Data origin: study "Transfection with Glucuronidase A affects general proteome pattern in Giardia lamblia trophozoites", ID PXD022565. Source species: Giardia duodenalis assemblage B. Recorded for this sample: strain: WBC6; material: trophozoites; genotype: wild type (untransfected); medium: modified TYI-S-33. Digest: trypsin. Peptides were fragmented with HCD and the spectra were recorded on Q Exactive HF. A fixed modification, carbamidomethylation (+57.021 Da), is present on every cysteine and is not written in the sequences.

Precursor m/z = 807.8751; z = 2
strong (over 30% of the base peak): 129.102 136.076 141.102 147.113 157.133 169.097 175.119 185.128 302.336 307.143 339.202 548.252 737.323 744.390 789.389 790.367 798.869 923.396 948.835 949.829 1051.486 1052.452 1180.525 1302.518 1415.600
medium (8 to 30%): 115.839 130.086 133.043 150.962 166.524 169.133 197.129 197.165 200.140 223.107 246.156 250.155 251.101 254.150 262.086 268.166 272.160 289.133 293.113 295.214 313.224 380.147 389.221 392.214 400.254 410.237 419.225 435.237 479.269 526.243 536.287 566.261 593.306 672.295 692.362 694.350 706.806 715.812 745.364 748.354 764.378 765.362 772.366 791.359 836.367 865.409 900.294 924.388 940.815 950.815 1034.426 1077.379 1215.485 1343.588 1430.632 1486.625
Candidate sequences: {"KALSYEGEGNTGTCK": "99%"}
Modified residues: only the fixed ones
Mass error: +0.1 ppm
Share of listed intensity explained: 37%
Backbone bonds with an ion: 10 of 14
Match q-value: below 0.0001
Measured neutral mass: 1613.736 Da
Interpreted peaks: y_1-H2O = 129.102, y_12 = 1302.518, y_9 = 923.396, prec-H2O^2 = 798.869, y_10 = 1052.452, Imm-Y = 136.076, y_2 = 307.143, y_5-H2O = 548.252, y_7 = 737.323, y_1 = 147.113, y_13 = 1415.600, y_11 = 1215.485, internal ALS = 272.160, internal ALS-H2O = 254.150, b_2 = 200.140, b_6 = 692.362, y_10-H2O = 1034.426, y_1-NH3 = 130.086, y_5 = 566.261, b_3 = 313.224, internal SYE = 380.147, y_14 = 1486.625, b_3-H2O = 295.214, Imm-C(cam) = 133.043, b_4 = 400.254, y_2-H2O = 289.133